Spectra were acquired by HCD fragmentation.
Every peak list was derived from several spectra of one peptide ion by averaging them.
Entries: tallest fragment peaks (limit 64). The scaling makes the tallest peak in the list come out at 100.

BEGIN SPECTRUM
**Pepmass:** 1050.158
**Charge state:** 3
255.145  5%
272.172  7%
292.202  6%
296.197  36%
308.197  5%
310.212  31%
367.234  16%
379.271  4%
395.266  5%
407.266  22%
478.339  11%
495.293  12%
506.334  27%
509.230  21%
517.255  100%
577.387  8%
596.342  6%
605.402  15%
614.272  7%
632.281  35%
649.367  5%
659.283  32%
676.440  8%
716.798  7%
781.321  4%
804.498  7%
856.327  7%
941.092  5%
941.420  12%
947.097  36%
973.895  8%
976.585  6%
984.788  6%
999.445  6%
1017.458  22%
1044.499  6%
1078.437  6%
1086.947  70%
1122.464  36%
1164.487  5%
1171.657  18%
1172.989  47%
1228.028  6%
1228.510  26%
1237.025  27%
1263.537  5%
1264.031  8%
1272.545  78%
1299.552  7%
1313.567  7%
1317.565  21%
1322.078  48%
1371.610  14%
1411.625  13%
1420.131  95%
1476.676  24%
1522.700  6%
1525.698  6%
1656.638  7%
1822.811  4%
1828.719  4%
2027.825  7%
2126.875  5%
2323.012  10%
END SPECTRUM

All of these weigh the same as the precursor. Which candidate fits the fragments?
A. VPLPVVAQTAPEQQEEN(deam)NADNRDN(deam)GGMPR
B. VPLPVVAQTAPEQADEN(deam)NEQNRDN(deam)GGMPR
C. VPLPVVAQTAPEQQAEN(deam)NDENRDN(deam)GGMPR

Candidate A. Matched b and y fragment ions: 26 for A, 22 for B and 22 for C.

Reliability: 0.95
Fragment assignments:
  517.255 y5
  1420.131 y26++
  1272.545 y23++
  1086.947 y19++
  1322.078 y24++
  1172.989 y21++
  947.097 y26+++
  1122.464 y20++
  296.197 int(PVV)
  632.281 y6
  659.283 y12++
  310.212 b3
  506.334 b5
  1237.025 y22++
  1228.510 y22-NH3++
  1476.676 y27++
  1017.458 y9
  407.266 b4
  1317.565 y12
  509.230 y9++
  367.234 int(PVVA)
  605.402 b6
  1371.610 y25++
  1411.625 y26-NH3++
  495.293 int(PVVAQ)
  478.339 a5
  1264.031 y23-NH3++
  676.440 b7
  973.895 y17++
  1313.567 y24-NH3++
  716.798 y13++
  804.498 b8
  272.172 y2
  1299.552 y12-H2O
  976.585 b10
  1078.437 y19-NH3++
  984.788 y27+++
  292.202 b3-H2O
  596.342 int(PVVAQT)
  999.445 y9-H2O
  1263.537 y23-H2O++
  255.145 y2-NH3
  308.197 int(PLP)
  379.271 a4
  781.321 y14++